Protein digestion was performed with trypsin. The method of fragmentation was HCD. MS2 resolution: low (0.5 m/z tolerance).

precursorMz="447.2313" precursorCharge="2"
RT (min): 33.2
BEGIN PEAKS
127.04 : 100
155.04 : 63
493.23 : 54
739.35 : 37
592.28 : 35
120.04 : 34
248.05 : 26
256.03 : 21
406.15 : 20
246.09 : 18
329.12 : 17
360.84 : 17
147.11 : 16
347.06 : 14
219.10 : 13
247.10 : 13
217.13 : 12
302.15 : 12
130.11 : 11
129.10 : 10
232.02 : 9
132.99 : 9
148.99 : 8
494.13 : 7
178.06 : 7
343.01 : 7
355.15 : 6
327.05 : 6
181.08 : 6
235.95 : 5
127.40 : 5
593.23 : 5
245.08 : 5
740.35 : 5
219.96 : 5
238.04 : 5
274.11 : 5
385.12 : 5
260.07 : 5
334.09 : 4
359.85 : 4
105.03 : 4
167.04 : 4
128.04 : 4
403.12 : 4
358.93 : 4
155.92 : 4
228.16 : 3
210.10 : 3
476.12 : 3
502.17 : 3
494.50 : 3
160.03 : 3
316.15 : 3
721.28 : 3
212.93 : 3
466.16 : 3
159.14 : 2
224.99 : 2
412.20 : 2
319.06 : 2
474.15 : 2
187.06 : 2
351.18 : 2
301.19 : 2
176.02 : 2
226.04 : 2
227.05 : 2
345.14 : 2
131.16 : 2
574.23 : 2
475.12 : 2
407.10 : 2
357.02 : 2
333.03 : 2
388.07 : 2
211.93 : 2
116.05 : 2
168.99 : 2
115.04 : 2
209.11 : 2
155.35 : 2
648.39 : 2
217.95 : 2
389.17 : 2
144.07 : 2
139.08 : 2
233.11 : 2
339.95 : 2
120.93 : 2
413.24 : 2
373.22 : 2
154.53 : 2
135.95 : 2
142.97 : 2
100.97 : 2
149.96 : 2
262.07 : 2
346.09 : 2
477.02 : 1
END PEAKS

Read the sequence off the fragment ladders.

In neutral form, the 2+ precursor at m/z 447.2313 has a mass of 892.448 Da.

y series, C-terminal end first, starting from the mass of water plus a proton (19.018):
y1 147.11: +128.09 = K/Q
y2 246.09: +98.98 = V
y3 406.15: +160.06 = C(+57.02)
y4 493.23: +87.08 = S
y5 592.28: +99.05 = V
y6 739.35: +147.07 = F
Spacing between the final y ion and MH+: 154.11 = tentatively G + P, order unknown

b ladder, read from the N-terminal end, beginning with a proton (1.007):
b2 155.04: +154.03 = tentatively G + P, order unknown
b3 302.15: +147.11 = F

Reading, N- to C-terminus: <gap 154.03>FVSC[Carbamidomethyl]V(K/Q) (unresolved stretches are given as masses).

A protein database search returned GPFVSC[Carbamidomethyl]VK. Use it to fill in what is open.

- GP: calculated 154.074, observed 154.03
Total: 892.448 Da calculated, 892.448 Da from the precursor.

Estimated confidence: 0.99
Fragment annotation: imm F = 120.04 | a2 = 127.04 | y1-H2O = 129.10 | y1-NH3 = 130.11 | y1 = 147.11 | b2 = 155.04 | y2-H2O = 228.16 | y2 = 246.09 | a3 = 274.11 | b3 = 302.15 | y3 = 406.15 | y3 isotope = 407.10 | y4 = 493.23 | y4 isotope = 494.13 | y5-H2O = 574.23 | y5 = 592.28 | y5 isotope = 593.23 | y6 = 739.35 | y6 isotope = 740.35